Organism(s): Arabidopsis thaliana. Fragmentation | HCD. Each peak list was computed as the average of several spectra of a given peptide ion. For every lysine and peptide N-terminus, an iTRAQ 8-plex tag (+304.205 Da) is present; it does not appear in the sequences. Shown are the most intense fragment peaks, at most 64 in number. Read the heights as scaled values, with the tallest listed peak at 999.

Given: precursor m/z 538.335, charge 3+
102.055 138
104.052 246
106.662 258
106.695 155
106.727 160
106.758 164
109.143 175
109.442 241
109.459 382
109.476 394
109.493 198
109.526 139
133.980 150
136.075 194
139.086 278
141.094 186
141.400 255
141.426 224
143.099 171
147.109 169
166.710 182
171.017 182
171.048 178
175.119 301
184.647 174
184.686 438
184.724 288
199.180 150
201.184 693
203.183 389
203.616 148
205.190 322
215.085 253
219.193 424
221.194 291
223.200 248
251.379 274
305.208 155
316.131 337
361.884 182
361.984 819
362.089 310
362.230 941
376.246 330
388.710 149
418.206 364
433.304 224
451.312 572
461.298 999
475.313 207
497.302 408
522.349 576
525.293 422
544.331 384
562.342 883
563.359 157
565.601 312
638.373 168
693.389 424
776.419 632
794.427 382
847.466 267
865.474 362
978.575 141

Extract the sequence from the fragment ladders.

Neutral mass 1611.983 Da (precursor m/z 538.335, 3+).

b ladder, starting at 1.007 for a proton, read from the N-terminus:
b1 362.230: +361.223 = G with the terminal +304.21
b2 461.298: +99.068 = V
b3 562.342: +101.044 = T
b4 693.389: +131.047 = M
b5 794.427: +101.038 = T
b6 865.474: +71.047 = A
Step from the final b ion to the whole peptide (MH+ - H2O): 729.51 = an unread stretch

Result: GVTMTA(729.51 Da), incomplete where a mass is shown.

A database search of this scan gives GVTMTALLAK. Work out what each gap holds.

LLAK[iTRAQ8plex] weighs 729.506, for the gap of 729.51.
Its calculated mass is 1611.984 Da, and the precursor gives 1611.983.

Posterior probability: 99%
Fragment ions: 104.052 (imm. M); 305.208 (cleaved tag); 362.230 (b1); 433.304 (a2); 451.312 (y1); 461.298 (b2); 522.349 (y2); 544.331 (b3-18); 562.342 (b3); 693.389 (b4); 776.419 (b5-18); 794.427 (b5); 847.466 (b6-18); 865.474 (b6)